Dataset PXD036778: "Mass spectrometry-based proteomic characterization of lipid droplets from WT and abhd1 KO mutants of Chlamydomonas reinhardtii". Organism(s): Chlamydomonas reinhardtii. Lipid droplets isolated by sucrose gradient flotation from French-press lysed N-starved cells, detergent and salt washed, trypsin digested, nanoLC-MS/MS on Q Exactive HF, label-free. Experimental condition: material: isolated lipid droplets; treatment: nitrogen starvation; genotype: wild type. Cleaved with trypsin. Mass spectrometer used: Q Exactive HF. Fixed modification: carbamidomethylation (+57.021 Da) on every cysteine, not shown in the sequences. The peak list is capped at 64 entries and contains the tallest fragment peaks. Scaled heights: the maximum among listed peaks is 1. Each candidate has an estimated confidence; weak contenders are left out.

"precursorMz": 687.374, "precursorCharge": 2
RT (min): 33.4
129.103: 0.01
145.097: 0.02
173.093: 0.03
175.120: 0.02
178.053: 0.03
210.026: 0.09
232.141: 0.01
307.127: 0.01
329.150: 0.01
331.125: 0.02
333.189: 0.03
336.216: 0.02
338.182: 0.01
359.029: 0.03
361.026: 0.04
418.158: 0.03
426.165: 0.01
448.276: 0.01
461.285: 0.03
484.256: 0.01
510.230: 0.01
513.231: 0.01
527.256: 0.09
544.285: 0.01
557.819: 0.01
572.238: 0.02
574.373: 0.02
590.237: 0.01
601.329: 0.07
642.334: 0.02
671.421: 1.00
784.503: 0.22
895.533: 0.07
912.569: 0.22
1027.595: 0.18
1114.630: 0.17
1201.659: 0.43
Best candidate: TASSDQLPLKTGR 0.99
Modified residues: none
Formula: C57H100N18O21
Calculated mass: 1372.7310 Da
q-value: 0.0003
Species: Chlamydomonas reinhardtii
Ion assignments:
  145.097 a2
  173.093 b2
  175.120 y1
  232.141 y2
  329.150 b4-H2O
  331.125 int(SDQ)
  333.189 y3
  336.216 y6²⁺
  418.158 int(SSDQ)
  448.276 y8-NH3²⁺
  461.285 y4
  557.819 y10²⁺
  572.238 b6-H2O
  574.373 y5
  590.237 b6
  601.329 y11²⁺
  671.421 y6
  784.503 y7
  895.533 y8-NH3
  912.569 y8
  1027.595 y9
  1114.630 y10
  1201.659 y11